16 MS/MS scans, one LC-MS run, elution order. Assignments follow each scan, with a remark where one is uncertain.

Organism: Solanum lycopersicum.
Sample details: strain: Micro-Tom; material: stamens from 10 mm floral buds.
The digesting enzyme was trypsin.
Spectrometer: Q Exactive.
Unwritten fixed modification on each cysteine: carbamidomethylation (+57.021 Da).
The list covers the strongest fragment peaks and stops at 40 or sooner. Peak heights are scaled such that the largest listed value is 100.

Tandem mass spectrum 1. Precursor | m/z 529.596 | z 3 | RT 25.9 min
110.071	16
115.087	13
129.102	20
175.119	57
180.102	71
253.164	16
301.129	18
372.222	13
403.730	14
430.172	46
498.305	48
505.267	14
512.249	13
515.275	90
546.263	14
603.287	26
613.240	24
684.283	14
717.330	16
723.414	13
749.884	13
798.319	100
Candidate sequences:
* IRVEPQM(+15.99)NGGGQER	0.90
Fragment matches: y(1) = 175.119 | b(2)-NH3 = 253.164 | b(4) = 498.305 | b(9)-H2O 2+ = 512.249 | y(5) = 546.263 | y(6) = 603.287 | y(7) = 717.330 | b(6) = 723.414

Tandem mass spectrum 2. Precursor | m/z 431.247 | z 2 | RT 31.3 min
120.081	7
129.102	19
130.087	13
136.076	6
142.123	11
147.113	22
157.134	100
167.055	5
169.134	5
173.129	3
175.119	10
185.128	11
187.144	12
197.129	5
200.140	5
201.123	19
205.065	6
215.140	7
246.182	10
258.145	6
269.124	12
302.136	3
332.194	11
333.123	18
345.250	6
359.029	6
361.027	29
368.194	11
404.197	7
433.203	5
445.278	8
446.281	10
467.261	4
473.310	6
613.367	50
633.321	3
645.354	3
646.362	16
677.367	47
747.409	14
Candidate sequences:
* ALGM(+15.99)QVVK	0.99
Fragment matches: y(1)-H2O = 129.102 | y(1)-NH3 = 130.087 | y(1) = 147.113 | a(2) = 157.134 | b(2) = 185.128 | y(2) = 246.182 | int. GM(+15.99)Q = 333.123 | y(3) = 345.250 | y(4) = 473.310 | y(6)-CH4SO = 613.367 | y(6) = 677.367

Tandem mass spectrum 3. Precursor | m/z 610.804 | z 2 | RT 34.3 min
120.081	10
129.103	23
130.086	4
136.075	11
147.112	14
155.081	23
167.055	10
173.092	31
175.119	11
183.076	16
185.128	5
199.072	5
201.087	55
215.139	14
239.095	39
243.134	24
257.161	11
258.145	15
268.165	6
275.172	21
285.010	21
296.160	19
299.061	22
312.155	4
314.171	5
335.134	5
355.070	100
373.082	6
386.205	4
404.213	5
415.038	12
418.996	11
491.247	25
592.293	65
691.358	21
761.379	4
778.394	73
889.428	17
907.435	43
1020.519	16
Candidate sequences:
* EALESVTSEQK	0.99
Fragment matches: y(1)-H2O = 129.103 | y(1)-NH3 = 130.086 | y(1) = 147.112 | a(2) = 173.092 | b(2)-H2O = 183.076 | int. AL = 185.128 | b(2) = 201.087 | int. LE-CO = 215.139 | int. LE = 243.134 | y(2)-H2O = 257.161 | y(2)-NH3 = 258.145 | y(2) = 275.172 | b(3)-H2O = 296.160 | b(3) = 314.171 | y(3)-H2O = 386.205 | y(3) = 404.213 | y(4) = 491.247 | y(5) = 592.293 | y(6) = 691.358 | y(7) = 778.394 | y(8)-H2O = 889.428 | y(8) = 907.435 | y(9) = 1020.519

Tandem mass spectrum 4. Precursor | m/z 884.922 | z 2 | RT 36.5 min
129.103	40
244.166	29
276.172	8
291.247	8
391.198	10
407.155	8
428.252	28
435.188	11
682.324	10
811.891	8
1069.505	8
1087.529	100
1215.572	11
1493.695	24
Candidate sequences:
* FKDYQPSTSDATPSPK	0.90
Fragment matches: y(1)-H2O = 129.103 | y(2) = 244.166 | b(2) = 276.172 | b(3) = 391.198 | int. DYQ = 407.155 | y(4) = 428.252 | b(5) = 682.324 | y(11)-H2O = 1069.505 | y(11) = 1087.529 | y(12) = 1215.572 | y(14) = 1493.695

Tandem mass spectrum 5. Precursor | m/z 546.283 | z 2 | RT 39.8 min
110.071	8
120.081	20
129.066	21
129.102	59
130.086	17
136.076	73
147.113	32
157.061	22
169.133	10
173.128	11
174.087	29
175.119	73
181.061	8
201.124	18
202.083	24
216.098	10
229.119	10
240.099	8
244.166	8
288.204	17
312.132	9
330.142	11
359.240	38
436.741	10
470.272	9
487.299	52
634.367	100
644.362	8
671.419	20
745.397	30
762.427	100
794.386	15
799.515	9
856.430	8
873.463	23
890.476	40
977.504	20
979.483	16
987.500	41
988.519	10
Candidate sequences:
* NSQQFQALR	0.99
Fragment matches: immonium F = 120.081 | a(2) = 174.087 | y(1) = 175.119 | b(2) = 202.083 | int. SQ = 216.098 | y(2) = 288.204 | b(3)-H2O = 312.132 | b(3) = 330.142 | y(3) = 359.240 | y(4)-NH3 = 470.272 | y(4) = 487.299 | y(5) = 634.367 | y(6)-NH3 = 745.397 | y(6) = 762.427 | y(7)-NH3 = 873.463 | y(7) = 890.476

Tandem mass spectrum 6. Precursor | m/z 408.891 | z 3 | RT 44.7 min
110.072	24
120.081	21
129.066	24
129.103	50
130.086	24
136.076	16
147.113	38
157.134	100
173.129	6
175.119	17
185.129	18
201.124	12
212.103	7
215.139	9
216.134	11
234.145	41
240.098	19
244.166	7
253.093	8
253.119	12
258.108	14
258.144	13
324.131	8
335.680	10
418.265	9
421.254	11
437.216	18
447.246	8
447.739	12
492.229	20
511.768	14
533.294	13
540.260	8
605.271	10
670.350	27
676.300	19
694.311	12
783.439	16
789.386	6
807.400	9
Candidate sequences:
* ALEQLHDAISK	0.99
Fragment matches: immonium H = 110.072 | y(1)-H2O = 129.103 | y(1)-NH3 = 130.086 | y(1) = 147.113 | a(2) = 157.134 | b(2) = 185.129 | y(4)-NH3 2+ = 201.124 | y(2)-H2O = 216.134 | y(2) = 234.145 | int. EQ-H2O = 240.098 | int. HD = 253.093 | int. EQ = 258.108 | y(5)-H2O 2+ = 258.144 | int. HDA = 324.131 | y(6) 2+ = 335.680 | y(4) = 418.265 | int. LHDA = 437.216 | y(8)-H2O 2+ = 447.246 | y(8)-NH3 2+ = 447.739 | y(9)-H2O 2+ = 511.768 | y(5) = 533.294 | y(6) = 670.350 | y(7) = 783.439 | b(7)-H2O = 789.386 | b(7) = 807.400

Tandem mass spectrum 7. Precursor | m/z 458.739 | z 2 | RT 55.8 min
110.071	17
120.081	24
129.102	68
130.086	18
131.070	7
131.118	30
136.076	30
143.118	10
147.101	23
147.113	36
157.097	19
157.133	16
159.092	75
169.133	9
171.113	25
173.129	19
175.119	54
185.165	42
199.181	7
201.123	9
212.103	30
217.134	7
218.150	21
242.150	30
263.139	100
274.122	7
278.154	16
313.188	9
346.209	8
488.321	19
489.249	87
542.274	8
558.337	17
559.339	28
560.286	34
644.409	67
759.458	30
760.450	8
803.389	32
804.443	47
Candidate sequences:
* LGWAPNMK	0.99
Fragment matches: y(1)-H2O = 129.102 | y(1)-NH3 = 130.086 | a(2) = 143.118 | y(1) = 147.113 | immonium W = 159.092 | b(2) = 171.113 | y(2) = 278.154 | y(4) = 489.249 | y(5) = 560.286 | y(7) = 803.389

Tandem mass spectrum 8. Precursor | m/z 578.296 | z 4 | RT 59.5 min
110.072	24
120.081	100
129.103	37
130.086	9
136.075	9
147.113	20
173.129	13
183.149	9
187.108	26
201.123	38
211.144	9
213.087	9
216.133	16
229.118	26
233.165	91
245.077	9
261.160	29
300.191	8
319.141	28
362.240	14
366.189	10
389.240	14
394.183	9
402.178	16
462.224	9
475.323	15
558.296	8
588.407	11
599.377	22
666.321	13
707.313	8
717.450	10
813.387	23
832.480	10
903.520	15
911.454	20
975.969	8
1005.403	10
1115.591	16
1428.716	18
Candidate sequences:
* FIVEAANHPTDPDADEILSKK	0.99
Fragment matches: immonium H = 110.072 | immonium F = 120.081 | y(1)-H2O = 129.103 | y(1)-NH3 = 130.086 | y(1) = 147.113 | int. LS-CO = 173.129 | int. LS = 201.123 | int. DP = 213.087 | int. SK = 216.133 | int. VE = 229.118 | a(2) = 233.165 | int. DE = 245.077 | b(2) = 261.160 | y(3) = 362.240 | int. AANH = 394.183 | y(4) = 475.323 | y(10) 2+ = 558.296 | y(5) = 588.407 | y(6) = 717.450 | y(7) = 832.480 | y(8) = 903.520 | y(17) 2+ = 911.454 | y(18) 2+ = 975.969 | y(10) = 1115.591 | y(13) = 1428.716
Another precursor seems to contribute: TYHMIDEDEPILEK, 3+, precursor 578.28. Ions: y(3) = 389.240 | b(3) = 402.178 | y(5) = 599.377 | b(8) = 1005.403

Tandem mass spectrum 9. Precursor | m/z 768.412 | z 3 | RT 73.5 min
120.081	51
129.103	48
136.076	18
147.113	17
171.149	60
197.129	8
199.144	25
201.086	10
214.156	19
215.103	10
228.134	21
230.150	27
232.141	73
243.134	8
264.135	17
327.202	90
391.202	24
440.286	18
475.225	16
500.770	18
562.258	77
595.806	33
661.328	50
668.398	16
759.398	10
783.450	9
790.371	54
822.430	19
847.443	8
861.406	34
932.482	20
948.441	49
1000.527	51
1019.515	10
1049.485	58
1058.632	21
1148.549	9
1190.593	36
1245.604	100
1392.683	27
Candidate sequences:
* VVQILETKFPVTSAEVSQDGR	0.99
Fragment matches: immonium F = 120.081 | a(2) = 171.149 | int. PV = 197.129 | b(2) = 199.144 | int. AE = 201.086 | int. VQ = 228.134 | int. TK = 230.150 | y(2) = 232.141 | int. LE = 243.134 | b(3) = 327.202 | b(4) = 440.286 | y(4) = 475.225 | y(5) = 562.258 | y(6) = 661.328 | b(7) = 783.450 | y(7) = 790.371 | y(8) = 861.406 | y(17) 2+ = 932.482 | y(9) = 948.441 | y(10) = 1049.485 | b(9) = 1058.632 | y(11) = 1148.549 | y(12) = 1245.604 | y(13) = 1392.683

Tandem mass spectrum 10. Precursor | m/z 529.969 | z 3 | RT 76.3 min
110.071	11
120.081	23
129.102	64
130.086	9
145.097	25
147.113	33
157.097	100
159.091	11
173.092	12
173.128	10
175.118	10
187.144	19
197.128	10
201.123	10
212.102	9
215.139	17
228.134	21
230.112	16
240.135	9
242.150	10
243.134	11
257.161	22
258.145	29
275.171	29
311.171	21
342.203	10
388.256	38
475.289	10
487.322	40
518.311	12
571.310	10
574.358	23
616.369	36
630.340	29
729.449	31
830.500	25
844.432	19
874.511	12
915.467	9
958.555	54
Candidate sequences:
* RGITMAVDAVVTNLK	0.90
Fragment matches: y(1)-H2O = 129.102 | y(1)-NH3 = 130.086 | y(1) = 147.113 | y(4) = 475.289 | y(5) = 574.358 | b(6) = 630.340 | b(8) = 844.432 | b(9) = 915.467 | y(9) = 958.555

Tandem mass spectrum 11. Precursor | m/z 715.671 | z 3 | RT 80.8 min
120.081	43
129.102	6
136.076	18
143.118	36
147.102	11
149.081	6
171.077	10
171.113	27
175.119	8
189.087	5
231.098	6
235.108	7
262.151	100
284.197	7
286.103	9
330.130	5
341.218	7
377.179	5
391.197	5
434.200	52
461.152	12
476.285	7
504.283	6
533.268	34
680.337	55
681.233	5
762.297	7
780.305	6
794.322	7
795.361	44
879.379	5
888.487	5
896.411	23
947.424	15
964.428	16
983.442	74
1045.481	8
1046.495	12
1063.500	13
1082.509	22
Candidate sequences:
* GILGYTEDDVVSTDFVGDSR	0.99
Fragment matches: immonium F = 120.081 | immonium Y = 136.076 | a(2) = 143.118 | int. ST-H2O = 171.077 | b(2) = 171.113 | y(1) = 175.119 | int. ST = 189.087 | int. TE = 231.098 | y(2) = 262.151 | b(3) = 284.197 | int. DDV = 330.130 | b(4) = 341.218 | y(3) = 377.179 | y(4) = 434.200 | int. TEDD = 461.152 | a(5) = 476.285 | b(5) = 504.283 | y(5) = 533.268 | y(6) = 680.337 | y(7) = 795.361 | y(8)-NH3 = 879.379 | y(8) = 896.411 | b(9) = 964.428 | y(9) = 983.442 | b(10)-H2O = 1045.481 | b(10) = 1063.500 | y(10) = 1082.509

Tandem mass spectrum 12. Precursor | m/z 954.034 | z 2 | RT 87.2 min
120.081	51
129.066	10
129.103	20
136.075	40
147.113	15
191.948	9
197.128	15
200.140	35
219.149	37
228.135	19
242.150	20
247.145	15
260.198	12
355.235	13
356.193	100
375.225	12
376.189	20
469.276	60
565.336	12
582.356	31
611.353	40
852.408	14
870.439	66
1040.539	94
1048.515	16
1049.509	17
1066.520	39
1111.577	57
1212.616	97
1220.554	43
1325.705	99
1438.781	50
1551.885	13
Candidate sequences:
* NLQLLLTAGIGSDHVDLK	0.99
Fragment matches: int. AG = 129.066 | y(1)-H2O = 129.103 | y(1) = 147.113 | a(2) = 200.140 | b(2) = 228.135 | int. LQ = 242.150 | y(2) = 260.198 | int. LQL = 355.235 | b(3) = 356.193 | y(3) = 375.225 | b(4) = 469.276 | b(5)-NH3 = 565.336 | b(5) = 582.356 | y(5) = 611.353 | y(8) = 870.439 | y(10) = 1040.539 | y(11) = 1111.577 | y(12) = 1212.616 | y(13) = 1325.705 | y(14) = 1438.781 | y(15) = 1551.885

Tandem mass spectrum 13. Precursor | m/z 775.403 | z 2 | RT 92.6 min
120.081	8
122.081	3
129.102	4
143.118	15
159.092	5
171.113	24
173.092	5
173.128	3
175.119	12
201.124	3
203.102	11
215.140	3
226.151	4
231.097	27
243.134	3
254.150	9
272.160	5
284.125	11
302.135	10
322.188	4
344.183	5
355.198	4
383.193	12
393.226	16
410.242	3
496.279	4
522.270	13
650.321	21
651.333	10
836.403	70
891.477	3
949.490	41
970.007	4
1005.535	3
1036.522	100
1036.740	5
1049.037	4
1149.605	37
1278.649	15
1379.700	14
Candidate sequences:
* VATELSLWQEAFR	0.99
Fragment matches: immonium F = 120.081 | a(2) = 143.118 | immonium W = 159.092 | b(2) = 171.113 | int. AT = 173.092 | int. LS-CO = 173.128 | y(1) = 175.119 | int. LS = 201.124 | int. TE-CO = 203.102 | int. EL-CO = 215.140 | int. TE = 231.097 | int. EL = 243.134 | b(3)-H2O = 254.150 | b(3) = 272.160 | int. ATE-H2O = 284.125 | int. ATE = 302.135 | y(2) = 322.188 | int. TEL = 344.183 | b(4)-H2O = 383.193 | y(3) = 393.226 | b(5)-H2O = 496.279 | y(4) = 522.270 | y(5) = 650.321 | y(6) = 836.403 | y(7) = 949.490 | y(8) = 1036.522 | y(9) = 1149.605 | y(10) = 1278.649 | y(11) = 1379.700

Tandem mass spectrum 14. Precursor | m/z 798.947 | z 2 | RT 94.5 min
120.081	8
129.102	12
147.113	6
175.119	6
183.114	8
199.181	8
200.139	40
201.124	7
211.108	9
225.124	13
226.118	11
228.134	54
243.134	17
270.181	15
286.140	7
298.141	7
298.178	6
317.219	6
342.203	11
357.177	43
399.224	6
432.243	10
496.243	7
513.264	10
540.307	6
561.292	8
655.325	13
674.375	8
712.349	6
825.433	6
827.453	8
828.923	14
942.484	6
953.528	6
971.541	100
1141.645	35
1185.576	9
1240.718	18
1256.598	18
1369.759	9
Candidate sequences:
* NLEVGIPSLLEDGIK	0.99
Fragment matches: y(1)-H2O = 129.102 | y(1) = 147.113 | int. SL-H2O = 183.114 | a(2) = 200.139 | int. SL = 201.124 | b(2)-NH3 = 211.108 | int. LE-H2O = 225.124 | b(2) = 228.134 | int. LE = 243.134 | int. VGI = 270.181 | int. EVG = 286.140 | int. IPS = 298.178 | y(3) = 317.219 | int. LEV = 342.203 | b(3) = 357.177 | int. LEVG = 399.224 | y(4) = 432.243 | b(5)-NH3 = 496.243 | b(5) = 513.264 | int. PSLLE = 540.307 | y(5) = 561.292 | y(6) = 674.375 | y(9)-H2O = 953.528 | y(9) = 971.541 | y(11) = 1141.645 | y(12) = 1240.718 | y(13) = 1369.759

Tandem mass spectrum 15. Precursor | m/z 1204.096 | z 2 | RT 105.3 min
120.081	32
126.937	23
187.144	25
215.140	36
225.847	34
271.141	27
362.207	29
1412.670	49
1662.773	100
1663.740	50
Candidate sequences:
* TLFVGNLSYSVEQADVENFFK	0.60
* something unlisted	0.40
Fragment matches: immonium F = 120.081 | a(2) = 187.144 | b(2) = 215.140 | int. VGN = 271.141 | b(3) = 362.207 | y(12) = 1412.670 | y(14) = 1662.773

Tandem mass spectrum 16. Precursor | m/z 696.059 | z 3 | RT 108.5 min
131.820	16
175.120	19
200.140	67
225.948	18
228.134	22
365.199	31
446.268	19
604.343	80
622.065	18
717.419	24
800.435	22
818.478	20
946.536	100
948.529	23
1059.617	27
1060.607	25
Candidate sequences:
* QVPAYVAAQVLGATLASGTLR	0.90
Fragment matches: y(1) = 175.120 | a(2) = 200.140 | b(2) = 228.134 | y(4) = 446.268 | y(6) = 604.343 | y(7) = 717.419 | b(8) = 800.435 | y(8) = 818.478 | y(10) = 946.536 | y(11) = 1059.617